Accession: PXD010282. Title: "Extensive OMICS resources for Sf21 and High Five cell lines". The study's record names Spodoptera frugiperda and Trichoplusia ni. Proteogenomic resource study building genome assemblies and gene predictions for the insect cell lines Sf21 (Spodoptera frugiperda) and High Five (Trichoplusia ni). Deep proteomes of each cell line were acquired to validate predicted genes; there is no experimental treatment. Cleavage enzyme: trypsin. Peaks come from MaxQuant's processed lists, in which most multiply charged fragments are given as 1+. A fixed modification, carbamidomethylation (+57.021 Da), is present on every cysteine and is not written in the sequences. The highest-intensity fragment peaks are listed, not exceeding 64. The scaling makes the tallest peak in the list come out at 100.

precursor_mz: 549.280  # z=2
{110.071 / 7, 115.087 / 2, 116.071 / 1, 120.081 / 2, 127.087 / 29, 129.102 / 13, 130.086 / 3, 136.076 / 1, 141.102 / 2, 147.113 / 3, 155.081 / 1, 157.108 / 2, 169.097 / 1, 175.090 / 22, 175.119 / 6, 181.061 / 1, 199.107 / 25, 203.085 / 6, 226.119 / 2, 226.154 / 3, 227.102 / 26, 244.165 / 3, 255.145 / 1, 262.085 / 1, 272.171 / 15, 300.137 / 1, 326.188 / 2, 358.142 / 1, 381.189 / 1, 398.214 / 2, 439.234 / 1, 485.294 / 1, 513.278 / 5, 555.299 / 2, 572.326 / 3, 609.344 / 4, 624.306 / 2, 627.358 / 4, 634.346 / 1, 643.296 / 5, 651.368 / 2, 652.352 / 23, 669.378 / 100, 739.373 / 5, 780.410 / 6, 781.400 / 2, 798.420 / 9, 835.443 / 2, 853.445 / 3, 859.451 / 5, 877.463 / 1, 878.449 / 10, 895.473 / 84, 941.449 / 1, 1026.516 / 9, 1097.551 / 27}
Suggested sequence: AMPEPSGRPR
Confidence: near certain
Other candidates: n/a
Mods: none | Explained intensity: 78% | Measured neutral mass: 1096.545 Da
Assigned peaks:
669.38	y6+
895.47	y8+
1097.55	precursor+
227.10	int. PE
199.11	int. PE-CO
652.35	y6-NH3+
175.09	a2+
272.17	y2+
878.45	y8-NH3+
798.42	y7+
1026.52	y9+
175.12	y1+
203.09	b2+
780.41	y7-H2O+
572.33	y5+
624.31	int. PEPSGR
398.21	int. PSGR
781.40	y7-NH3+
326.19	y6-H2O++
651.37	y6-H2O+
555.30	y5-NH3+
157.11	y1-H2O+
439.23	y8-H2O++
358.14	int. MPE
485.29	y4+
255.15	y2-NH3+
300.14	b3+
877.46	y8-H2O+